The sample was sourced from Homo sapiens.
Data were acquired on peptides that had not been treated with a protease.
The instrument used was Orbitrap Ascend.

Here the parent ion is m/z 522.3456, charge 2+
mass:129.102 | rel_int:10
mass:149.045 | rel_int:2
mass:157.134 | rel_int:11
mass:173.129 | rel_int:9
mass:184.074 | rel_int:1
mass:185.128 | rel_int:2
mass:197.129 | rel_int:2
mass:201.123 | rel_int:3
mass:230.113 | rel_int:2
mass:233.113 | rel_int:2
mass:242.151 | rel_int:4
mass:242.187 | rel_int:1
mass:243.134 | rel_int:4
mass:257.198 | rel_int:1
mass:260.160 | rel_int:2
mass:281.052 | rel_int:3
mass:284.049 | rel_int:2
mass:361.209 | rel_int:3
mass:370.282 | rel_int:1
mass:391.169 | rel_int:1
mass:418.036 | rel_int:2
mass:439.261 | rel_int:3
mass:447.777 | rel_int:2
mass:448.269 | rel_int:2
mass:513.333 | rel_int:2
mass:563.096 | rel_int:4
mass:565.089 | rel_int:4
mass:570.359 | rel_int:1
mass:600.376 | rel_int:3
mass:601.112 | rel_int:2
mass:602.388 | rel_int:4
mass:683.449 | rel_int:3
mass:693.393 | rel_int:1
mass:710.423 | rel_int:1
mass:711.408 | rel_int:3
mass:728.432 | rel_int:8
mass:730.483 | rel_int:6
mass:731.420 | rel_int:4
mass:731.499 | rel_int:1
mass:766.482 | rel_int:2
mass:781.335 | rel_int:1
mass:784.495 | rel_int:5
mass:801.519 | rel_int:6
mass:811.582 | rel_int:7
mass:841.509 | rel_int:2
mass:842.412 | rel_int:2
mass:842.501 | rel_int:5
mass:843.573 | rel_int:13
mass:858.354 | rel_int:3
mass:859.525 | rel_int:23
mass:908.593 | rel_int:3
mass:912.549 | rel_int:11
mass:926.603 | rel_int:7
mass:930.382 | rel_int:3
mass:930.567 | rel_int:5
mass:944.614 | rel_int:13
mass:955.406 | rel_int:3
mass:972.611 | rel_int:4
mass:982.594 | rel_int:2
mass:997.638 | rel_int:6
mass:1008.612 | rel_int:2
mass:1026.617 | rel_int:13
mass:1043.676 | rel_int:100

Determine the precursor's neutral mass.
1042.677 Da = 2 × (m/z − 1.00728).

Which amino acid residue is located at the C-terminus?
V (valine).

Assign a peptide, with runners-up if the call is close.
1. SLIKKIKDV (confidence 99%)

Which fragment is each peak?
m/z 1043.676: precursor
m/z 843.573: y7
m/z 173.129: a2
m/z 811.582: b7
m/z 926.603: b8
m/z 730.483: y6
m/z 602.388: y5
m/z 908.593: b8-H2O
m/z 361.209: y3
m/z 201.123: b2
m/z 233.113: y2
Apparently also in the isolation window: AIKKELTQI, 2+, precursor 522.33. Ions: b2 185.128, y2 260.160, b5 570.359, b6 683.449, b7 784.495, y7 859.525, b8 912.549, y8 972.611